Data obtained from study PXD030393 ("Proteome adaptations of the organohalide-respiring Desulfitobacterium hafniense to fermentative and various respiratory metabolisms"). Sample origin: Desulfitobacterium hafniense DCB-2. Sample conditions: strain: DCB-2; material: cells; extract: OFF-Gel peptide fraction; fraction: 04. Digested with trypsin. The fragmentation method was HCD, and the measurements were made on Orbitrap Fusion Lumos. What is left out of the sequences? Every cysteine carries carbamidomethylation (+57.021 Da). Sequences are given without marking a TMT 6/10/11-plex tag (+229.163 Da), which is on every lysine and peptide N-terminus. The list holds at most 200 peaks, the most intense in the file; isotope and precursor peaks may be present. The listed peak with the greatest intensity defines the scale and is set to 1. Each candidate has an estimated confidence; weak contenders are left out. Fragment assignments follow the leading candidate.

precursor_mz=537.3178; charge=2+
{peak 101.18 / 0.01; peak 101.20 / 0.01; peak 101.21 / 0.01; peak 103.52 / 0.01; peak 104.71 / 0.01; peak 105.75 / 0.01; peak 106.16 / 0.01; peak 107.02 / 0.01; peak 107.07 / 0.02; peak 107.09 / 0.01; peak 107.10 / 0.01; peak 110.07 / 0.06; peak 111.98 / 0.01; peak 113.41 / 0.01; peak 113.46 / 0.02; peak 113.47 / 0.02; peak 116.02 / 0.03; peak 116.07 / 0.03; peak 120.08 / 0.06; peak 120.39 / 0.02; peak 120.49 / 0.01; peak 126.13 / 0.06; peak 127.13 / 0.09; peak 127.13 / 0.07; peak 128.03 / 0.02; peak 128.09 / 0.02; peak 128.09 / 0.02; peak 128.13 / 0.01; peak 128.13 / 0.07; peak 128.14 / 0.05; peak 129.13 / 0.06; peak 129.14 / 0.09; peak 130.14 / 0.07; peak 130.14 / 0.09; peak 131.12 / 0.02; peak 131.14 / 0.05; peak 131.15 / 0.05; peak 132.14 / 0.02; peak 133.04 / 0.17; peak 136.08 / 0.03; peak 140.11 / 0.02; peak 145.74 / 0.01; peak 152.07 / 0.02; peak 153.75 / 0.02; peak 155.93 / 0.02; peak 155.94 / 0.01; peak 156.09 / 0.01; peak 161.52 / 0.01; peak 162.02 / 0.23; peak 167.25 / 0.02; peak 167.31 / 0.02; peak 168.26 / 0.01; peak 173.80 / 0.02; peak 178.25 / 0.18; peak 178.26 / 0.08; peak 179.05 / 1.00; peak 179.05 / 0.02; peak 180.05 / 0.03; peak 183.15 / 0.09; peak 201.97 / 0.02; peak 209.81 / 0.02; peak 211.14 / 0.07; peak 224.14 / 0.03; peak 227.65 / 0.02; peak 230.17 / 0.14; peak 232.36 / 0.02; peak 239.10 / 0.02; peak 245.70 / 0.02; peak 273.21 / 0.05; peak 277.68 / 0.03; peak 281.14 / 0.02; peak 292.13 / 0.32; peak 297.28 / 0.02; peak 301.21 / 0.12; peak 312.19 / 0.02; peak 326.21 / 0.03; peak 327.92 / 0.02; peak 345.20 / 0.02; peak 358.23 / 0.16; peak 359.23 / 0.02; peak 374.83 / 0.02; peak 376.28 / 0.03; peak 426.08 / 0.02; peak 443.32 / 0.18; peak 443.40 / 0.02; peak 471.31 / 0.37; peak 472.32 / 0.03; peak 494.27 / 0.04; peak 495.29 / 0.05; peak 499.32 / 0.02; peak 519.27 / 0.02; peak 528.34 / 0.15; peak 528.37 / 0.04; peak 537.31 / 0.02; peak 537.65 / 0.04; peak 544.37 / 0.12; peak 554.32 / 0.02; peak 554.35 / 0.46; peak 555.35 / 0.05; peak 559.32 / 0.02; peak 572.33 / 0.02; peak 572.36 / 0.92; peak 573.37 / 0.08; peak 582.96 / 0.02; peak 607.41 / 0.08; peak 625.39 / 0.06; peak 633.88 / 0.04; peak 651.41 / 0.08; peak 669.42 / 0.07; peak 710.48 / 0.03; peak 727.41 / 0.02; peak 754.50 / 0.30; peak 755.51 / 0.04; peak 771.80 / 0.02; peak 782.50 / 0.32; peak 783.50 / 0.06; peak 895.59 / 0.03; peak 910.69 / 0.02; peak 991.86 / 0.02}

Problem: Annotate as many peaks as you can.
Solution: 179.05 is y1 +C; 292.13 is y2 +L; 301.21 is b1 +A; 358.23 is b2 +G; 471.31 is b3 +L; 572.36 is b4 +T; 669.42 is b5 +P; 782.50 is b6 +I; 895.59 is b7 +L; 554.35 is b4-H2O; 651.41 is b5-H2O; 273.21 is a1; 443.32 is a3; 544.37 is a4; 754.50 is a6; 183.15 is int(PI-CO); 211.14 is int(PI); 312.19 is int(LTP); 133.04 is imm(C(cam)); 230.17 is tag ion; 126.13 is tag reporter; 127.13 is tag reporter; 127.13 is tag reporter; 128.13 is tag reporter; 128.13 is tag reporter; 128.14 is tag reporter; 129.13 is tag reporter; 129.14 is tag reporter; 130.14 is tag reporter; 130.14 is tag reporter; 131.14 is tag reporter; 131.15 is tag reporter; 180.05 is y1 13C; 359.23 is b2 13C; 472.32 is b3 13C; 555.35 is b4-H2O 13C; 573.37 is b4 13C; 755.51 is a6 13C; 783.50 is b6 13C

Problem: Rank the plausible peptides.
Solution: AGLTPILC (almost certain)

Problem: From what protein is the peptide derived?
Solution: Triosephosphate isomerase (tpiA, B8FXW1), residues 121 to 128.

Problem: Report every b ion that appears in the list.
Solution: b1, b2, b3, b4, b5, b6 and b7.

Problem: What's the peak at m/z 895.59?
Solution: Identity of m/z 895.59: b7 - the first 7 residues (AGLTPIL), charge 1+.

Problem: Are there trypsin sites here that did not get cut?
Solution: Zero missed sites.